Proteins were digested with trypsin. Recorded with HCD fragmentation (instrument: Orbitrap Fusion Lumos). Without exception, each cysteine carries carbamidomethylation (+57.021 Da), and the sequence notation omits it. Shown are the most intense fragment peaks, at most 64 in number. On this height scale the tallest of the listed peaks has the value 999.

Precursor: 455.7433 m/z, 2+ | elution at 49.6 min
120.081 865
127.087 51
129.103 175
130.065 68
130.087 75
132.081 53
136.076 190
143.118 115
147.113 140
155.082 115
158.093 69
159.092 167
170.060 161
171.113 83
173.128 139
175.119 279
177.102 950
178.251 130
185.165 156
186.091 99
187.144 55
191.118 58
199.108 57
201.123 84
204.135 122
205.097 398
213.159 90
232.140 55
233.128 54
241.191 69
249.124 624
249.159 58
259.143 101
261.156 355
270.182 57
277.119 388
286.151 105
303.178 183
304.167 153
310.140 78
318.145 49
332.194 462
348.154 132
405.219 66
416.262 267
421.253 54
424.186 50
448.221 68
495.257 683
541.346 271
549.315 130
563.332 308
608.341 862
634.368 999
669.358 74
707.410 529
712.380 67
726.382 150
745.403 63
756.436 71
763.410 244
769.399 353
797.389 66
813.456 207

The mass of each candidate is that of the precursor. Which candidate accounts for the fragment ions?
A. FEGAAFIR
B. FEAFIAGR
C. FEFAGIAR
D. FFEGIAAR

Selected: B, FEAFIAGR.

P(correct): 0.99
What each peak is: F immonium (120.081), y1-NH3 (158.093), y1 (175.119), y2 (232.140), a2 (249.124), b2 (277.119), y3-NH3 (286.151), y3 (303.178), b3 (348.154), y4 (416.262), y5 (563.332), y6 (634.368), y7-H2O (745.403), y7 (763.410)
Likely co-fragmented peptide: GFVLYAGGK (2+, m/z 456.25): y1 (147.113), y2 (204.135), b2 (205.097), y3 (261.156), b3 (304.167), y4 (332.194), y5 (495.257), y6 (608.341), y7 (707.410)